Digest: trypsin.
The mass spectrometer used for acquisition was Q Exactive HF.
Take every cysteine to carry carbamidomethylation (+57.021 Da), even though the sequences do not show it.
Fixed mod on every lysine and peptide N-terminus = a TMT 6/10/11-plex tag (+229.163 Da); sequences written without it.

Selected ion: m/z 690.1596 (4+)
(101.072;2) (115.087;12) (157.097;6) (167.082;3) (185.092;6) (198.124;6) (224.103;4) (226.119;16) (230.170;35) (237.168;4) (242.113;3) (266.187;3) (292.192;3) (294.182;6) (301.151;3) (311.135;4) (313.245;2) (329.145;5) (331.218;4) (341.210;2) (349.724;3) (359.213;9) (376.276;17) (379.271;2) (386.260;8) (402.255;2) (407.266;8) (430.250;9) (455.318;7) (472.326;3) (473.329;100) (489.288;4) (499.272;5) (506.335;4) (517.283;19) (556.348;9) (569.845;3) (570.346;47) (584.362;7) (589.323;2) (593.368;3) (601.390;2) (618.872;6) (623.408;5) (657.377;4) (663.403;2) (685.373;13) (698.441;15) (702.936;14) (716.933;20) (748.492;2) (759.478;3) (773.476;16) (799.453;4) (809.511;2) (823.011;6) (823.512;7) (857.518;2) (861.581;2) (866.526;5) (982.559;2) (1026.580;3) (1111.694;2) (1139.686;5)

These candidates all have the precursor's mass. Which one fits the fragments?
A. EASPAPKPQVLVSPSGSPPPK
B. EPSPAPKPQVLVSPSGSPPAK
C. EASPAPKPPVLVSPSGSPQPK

Answer: C

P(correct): 99%
Interpreted peaks: 101.072 imm Q; 157.097 int SP-CO; 167.082 int SP-H2O; 185.092 int SP; 198.124 int PQ-CO; 224.103 int PSG-H2O; 226.119 int PQ; 230.170 cleaved tag; 237.168 y2++; 242.113 int PSG; 294.182 int PPV; 329.145 int SPSG; 331.218 a1; 341.210 y4-NH3++; 349.724 y4++; 359.213 b1; 376.276 y1; 402.255 a2; 407.266 int PPVL; 430.250 b2; 455.318 y2-H2O; 473.329 y2; 489.288 a3; 499.272 b3-H2O; 506.335 int PPVLV; 517.283 b3; 570.346 b7++; 584.362 y3-NH3; 593.368 int PPVLVS; 601.390 y3; 618.872 b8++; 623.408 int PAPK; 657.377 a5; 685.373 b5; 698.441 y4; 716.933 b10++; 748.492 int PKPPV; 773.476 b11++; 823.011 b12++; 823.512 b12++ iso1; 857.518 b13-H2O++; 861.581 int PKPPVL; 866.526 b13++; 1026.580 y8; 1111.694 a7; 1139.686 b7